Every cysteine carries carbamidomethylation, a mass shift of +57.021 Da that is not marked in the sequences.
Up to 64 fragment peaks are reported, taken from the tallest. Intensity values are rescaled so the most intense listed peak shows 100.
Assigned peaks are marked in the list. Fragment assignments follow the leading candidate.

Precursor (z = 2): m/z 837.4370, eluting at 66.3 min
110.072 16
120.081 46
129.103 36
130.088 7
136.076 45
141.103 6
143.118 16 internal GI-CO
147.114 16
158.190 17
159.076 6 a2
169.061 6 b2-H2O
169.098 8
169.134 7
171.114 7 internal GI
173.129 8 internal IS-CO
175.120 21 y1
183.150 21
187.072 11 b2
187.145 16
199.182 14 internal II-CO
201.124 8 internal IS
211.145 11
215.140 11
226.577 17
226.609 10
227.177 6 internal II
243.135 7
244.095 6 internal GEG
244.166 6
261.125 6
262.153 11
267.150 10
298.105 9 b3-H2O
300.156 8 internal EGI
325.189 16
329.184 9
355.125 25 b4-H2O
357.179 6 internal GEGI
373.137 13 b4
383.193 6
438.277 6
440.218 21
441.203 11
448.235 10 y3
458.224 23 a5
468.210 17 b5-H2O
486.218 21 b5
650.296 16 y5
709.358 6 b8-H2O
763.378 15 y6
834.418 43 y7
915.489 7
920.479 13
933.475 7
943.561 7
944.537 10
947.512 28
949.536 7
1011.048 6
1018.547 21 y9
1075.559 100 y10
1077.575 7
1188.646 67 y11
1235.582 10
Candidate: EGEGIIGAIAISDCLR - near certain, 99%
Chemical formula: C70H120N20O25S; Error: +8.4 ppm; Intensity explained: 50%; Bond coverage: 10 of 15; Observed mass: 1672.859 Da; Residues whose order the peaks leave open: E1-G2, E3-G4, A8-I9, S12-D13, C14-L15

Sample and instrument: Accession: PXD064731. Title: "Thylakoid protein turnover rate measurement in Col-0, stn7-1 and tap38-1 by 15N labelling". Sample origin: Arabidopsis thaliana. Recorded for this sample: strain: Col-0; genotype: wild type; treatment: 15N metabolic labelling. Enzymatic digestion was performed using trypsin. Spectra from Orbitrap Exploris 240, fragmentation method HCD.